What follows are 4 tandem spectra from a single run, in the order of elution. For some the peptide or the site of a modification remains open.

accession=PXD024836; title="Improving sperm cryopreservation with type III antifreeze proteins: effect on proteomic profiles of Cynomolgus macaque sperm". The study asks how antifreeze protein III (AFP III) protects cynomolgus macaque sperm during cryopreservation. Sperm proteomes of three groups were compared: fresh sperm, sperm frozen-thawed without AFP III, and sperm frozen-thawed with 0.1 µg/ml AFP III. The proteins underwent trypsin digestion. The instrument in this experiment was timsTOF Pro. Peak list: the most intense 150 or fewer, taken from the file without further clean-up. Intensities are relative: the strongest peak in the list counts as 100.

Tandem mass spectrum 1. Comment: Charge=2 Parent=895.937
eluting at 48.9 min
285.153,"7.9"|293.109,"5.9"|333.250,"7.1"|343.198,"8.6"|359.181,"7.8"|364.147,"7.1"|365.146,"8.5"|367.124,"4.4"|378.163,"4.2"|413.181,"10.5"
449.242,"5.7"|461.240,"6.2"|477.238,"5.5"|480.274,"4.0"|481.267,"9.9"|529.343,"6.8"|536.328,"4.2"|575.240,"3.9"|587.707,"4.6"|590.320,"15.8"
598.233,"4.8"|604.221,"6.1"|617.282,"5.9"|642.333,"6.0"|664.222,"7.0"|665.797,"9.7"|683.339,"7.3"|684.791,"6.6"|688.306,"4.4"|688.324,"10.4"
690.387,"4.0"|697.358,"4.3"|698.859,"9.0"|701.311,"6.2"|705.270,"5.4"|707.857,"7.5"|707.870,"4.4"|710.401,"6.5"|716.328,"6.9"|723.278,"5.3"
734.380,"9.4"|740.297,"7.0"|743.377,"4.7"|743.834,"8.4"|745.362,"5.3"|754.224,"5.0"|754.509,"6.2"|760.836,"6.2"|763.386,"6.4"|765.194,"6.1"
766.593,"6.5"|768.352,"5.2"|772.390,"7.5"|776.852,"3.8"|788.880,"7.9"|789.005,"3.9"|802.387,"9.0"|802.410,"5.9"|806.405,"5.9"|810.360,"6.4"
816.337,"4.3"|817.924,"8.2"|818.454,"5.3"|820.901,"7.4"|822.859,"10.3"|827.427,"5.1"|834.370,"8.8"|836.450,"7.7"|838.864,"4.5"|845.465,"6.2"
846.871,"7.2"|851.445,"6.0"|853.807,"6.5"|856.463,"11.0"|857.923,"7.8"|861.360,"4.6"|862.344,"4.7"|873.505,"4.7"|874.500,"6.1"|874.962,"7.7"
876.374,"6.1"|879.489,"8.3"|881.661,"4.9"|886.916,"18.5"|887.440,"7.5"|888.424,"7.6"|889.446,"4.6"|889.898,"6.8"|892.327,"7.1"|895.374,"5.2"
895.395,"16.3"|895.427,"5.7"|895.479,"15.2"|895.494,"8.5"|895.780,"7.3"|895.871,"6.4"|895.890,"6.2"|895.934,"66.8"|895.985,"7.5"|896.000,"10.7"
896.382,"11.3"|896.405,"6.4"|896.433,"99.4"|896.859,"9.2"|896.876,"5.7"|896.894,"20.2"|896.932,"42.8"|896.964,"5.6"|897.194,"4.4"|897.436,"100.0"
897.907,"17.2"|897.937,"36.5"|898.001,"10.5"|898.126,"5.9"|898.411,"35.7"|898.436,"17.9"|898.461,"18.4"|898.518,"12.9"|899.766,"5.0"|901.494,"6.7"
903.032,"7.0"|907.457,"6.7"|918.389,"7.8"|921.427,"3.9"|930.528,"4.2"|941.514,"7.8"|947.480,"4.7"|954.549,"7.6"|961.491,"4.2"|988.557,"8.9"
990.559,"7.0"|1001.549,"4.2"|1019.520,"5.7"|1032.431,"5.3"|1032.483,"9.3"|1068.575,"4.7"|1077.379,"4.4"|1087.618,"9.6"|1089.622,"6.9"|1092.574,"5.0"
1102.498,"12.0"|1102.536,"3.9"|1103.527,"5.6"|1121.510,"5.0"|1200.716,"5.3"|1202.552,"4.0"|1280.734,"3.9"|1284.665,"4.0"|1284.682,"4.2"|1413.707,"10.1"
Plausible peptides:
* TFEED[Dehydrated]TGVGAIVLTGGDK, 5%
* T[Dehydrated]FEEDTGVGAIVLTGGDK, 5%
* TFEE[Dehydrated]DTGVGAIVLTGGDK, 5%
* TFEEDT[Dehydrated]GVGAIVLTGGDK, 5%
Observed mass: 1789.859 Da
Marked peaks for the first candidate: 378.163 b3+ | 477.238 y5+ | 590.320 y6+ | 604.221 b5+ | 698.859 y15-NH3++ | 705.270 b6+ | 763.386 y16-NH3++ | 856.463 y9-NH3+ | 861.360 b8+ | 873.505 y9+ | 887.440 p-NH3++ | 918.389 b9+ | 930.528 y10+ | 1102.498 b11+ | 1284.682 y14+ | 1413.707 y15+

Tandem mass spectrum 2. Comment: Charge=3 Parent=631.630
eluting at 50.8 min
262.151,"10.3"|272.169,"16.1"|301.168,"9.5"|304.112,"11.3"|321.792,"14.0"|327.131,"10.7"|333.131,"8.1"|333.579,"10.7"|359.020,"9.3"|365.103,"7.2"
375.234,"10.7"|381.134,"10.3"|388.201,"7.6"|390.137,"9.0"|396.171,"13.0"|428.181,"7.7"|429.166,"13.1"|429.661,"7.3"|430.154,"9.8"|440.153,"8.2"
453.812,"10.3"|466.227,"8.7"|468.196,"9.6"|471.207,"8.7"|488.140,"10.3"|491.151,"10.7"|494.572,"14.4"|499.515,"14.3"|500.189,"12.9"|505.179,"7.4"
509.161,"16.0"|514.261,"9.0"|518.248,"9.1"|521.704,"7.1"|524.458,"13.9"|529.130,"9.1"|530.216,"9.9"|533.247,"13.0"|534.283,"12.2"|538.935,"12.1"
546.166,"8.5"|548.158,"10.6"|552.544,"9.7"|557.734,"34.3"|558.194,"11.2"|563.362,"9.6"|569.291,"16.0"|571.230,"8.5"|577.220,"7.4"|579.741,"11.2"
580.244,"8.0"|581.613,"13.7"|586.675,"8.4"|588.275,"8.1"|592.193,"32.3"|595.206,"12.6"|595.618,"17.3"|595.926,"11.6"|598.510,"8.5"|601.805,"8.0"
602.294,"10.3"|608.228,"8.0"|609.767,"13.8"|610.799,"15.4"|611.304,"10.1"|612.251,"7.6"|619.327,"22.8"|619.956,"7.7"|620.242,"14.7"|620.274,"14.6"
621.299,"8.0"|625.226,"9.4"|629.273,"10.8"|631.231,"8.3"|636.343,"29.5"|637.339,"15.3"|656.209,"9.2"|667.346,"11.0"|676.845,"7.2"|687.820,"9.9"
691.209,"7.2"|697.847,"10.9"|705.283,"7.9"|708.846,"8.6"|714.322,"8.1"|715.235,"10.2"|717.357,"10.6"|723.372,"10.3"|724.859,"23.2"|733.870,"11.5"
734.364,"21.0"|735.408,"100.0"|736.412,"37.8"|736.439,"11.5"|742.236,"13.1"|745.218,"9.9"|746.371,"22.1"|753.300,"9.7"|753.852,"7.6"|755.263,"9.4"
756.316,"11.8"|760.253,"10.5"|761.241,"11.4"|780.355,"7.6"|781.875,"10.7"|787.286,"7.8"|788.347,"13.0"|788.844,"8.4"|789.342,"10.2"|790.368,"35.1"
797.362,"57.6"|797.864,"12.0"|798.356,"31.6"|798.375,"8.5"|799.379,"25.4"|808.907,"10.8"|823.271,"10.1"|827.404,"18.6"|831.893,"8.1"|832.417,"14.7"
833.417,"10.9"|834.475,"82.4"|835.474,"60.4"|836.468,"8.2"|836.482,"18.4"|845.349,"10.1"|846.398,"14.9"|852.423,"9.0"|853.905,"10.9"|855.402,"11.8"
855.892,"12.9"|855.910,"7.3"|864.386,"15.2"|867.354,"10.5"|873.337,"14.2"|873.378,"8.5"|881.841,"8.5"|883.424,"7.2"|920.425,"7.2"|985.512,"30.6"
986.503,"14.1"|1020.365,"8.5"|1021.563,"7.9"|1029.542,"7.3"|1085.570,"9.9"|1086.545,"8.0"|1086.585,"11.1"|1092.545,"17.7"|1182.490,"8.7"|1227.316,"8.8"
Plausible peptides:
* WLSDEC[Carbamidomethyl]T[Dehydrated]NAVVNFLSR, 25%
* WLS[Dehydrated]DEC[Carbamidomethyl]TNAVVNFLSR, 5%
* WLSD[Dehydrated]EC[Carbamidomethyl]TNAVVNFLSR, 5%
Observed mass: 1891.868 Da
Marked peaks for the first candidate: 262.151 y2+ | 272.169 a2+ | 375.234 y3+ | 488.140 DEC[Carbamidomethyl]T[Dehydrated] internal | 636.343 y5+ | 687.820 y12-NH3++ | 735.408 y6+ | 736.412 y6+ isotope | 753.852 y13++ | 797.362 y14++ | 797.864 y14++ isotope | 834.475 y7+ | 835.474 y7+ isotope | 836.482 y7+ 2nd isotope | 853.905 y15++ | 1085.570 y10-NH3+

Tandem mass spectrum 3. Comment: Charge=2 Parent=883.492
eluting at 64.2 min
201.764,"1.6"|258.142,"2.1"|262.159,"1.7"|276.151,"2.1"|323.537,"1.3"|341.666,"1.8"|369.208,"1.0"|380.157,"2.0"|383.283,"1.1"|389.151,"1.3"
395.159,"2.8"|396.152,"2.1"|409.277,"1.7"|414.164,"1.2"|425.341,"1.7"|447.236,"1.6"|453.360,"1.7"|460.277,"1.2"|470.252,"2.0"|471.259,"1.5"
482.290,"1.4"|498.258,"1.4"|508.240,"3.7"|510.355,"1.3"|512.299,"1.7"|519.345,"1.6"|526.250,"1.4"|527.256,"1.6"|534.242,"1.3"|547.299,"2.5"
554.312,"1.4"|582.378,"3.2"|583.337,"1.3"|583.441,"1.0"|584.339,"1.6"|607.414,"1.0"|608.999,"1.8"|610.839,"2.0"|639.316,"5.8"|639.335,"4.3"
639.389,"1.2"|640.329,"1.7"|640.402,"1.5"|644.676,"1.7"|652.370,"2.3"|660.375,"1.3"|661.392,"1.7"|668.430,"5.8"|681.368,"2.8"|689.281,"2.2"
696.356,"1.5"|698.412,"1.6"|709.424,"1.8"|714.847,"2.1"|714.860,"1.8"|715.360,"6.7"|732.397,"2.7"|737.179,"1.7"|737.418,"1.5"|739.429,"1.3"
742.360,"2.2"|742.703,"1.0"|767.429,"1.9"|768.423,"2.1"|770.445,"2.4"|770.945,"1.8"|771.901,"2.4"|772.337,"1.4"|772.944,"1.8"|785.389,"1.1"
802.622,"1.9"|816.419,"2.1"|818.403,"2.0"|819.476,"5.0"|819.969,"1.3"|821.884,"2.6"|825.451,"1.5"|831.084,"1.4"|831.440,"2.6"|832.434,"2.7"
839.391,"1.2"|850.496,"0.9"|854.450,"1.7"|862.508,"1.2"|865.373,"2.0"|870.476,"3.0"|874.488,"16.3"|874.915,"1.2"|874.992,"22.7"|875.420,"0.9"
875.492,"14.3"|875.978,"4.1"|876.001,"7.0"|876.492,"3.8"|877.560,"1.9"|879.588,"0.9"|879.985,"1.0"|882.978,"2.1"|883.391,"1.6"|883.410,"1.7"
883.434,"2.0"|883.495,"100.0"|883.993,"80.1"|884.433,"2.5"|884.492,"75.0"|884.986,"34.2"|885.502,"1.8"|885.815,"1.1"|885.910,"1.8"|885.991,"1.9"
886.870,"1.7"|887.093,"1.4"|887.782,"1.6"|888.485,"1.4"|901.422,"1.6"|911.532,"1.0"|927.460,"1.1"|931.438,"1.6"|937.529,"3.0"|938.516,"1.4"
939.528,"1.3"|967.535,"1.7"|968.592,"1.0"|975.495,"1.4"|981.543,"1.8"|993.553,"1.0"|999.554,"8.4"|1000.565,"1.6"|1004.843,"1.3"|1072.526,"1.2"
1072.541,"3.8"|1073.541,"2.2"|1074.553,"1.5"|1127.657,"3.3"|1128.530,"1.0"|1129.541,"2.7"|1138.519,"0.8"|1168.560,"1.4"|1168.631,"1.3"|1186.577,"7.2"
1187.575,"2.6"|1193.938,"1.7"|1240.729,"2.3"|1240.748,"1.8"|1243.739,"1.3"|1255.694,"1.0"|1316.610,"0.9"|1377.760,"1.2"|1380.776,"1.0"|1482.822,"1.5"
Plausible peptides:
* EPDAILKPELLSAIEK, 80%
Observed mass: 1764.969 Da
Marked peaks: 258.142 y2-H2O+ | 276.151 y2+ | 395.159 b4-H2O+ | 460.277 y4+ | 508.240 b5-H2O+ | 526.250 b5+ | 547.299 y5+ | 639.335 b6+ | 660.375 y6+ | 737.418 b14-NH3++ | 739.429 a7+ | 767.429 b7+ | 770.445 y14++ | 770.945 y14++ isotope | 874.488 p-H2O++ | 874.992 p-NH3++ | 875.492 p-NH3++ isotope | 876.001 p-NH3++ 2nd isotope | 883.495 p++ | 883.993 p++ isotope | 884.492 p++ 2nd isotope | 884.986 p++ 3rd isotope | 975.495 b9-H2O+ | 981.543 y9-H2O+ | 999.554 y9+ | 1000.565 y9+ isotope | 1127.657 y10+ | 1240.748 y11+ | 1377.760 b13+

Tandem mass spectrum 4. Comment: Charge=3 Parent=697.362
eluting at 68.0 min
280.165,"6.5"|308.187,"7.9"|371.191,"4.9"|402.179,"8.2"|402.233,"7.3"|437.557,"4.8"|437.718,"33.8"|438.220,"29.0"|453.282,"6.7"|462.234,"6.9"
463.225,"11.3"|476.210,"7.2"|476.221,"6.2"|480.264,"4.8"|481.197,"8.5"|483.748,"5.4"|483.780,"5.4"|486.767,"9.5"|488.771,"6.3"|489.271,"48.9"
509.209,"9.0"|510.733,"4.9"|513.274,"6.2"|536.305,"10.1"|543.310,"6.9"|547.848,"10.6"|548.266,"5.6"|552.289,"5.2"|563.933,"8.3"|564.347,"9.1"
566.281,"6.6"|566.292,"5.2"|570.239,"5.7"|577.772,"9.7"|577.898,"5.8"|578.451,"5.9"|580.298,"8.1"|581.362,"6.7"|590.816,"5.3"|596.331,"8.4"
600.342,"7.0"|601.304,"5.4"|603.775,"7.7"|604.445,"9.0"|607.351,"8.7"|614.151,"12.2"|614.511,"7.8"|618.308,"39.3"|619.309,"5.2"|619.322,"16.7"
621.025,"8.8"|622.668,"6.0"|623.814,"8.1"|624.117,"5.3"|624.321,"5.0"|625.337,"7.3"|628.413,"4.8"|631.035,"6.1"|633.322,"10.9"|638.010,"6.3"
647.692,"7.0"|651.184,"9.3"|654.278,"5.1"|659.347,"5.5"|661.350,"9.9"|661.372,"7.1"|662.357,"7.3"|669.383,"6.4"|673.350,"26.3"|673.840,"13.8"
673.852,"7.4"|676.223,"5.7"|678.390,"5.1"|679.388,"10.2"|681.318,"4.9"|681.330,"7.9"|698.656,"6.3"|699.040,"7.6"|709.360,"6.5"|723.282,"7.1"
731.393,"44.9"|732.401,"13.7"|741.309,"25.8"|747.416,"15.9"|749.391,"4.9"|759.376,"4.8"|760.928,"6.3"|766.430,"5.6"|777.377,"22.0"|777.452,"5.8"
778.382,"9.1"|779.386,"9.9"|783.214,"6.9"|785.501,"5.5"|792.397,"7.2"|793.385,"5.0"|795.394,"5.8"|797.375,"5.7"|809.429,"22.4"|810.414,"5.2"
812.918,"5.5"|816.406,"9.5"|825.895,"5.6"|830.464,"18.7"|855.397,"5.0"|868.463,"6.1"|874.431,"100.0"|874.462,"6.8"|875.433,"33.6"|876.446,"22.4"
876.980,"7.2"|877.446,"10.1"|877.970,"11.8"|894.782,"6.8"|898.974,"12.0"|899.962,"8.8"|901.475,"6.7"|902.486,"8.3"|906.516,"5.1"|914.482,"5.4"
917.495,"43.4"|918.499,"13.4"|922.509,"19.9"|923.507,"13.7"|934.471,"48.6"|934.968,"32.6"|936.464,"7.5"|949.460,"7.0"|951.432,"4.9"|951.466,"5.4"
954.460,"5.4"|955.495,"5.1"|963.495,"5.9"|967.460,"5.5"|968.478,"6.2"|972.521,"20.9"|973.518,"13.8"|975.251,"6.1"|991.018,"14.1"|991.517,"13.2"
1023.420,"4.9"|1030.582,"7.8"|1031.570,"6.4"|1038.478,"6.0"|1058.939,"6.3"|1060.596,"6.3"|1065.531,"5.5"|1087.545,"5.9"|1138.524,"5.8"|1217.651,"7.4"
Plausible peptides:
* FFPPLQK[Carbamyl]AMLPPNSFQGK, 25%
* [Carbamyl]-FFPPLQKAMLPPNSFQGK, 10%
Observed mass: 2089.064 Da
Marked peaks for the first candidate: 437.718 y8++ | 438.220 y8++ isotope | 462.234 y4-NH3+ | 486.767 b8++ | 548.266 y5-H2O+ | 552.289 b9++ | 566.281 y5+ | 759.376 y7-H2O+ | 777.377 y7+ | 778.382 y7+ isotope | 792.397 y14-H2O++ | 874.431 y8+ | 875.433 y8+ isotope | 901.475 b7+ | 955.495 b8-NH3+ | 963.495 b17-H2O++ | 972.521 b8+ | 973.518 b8+ isotope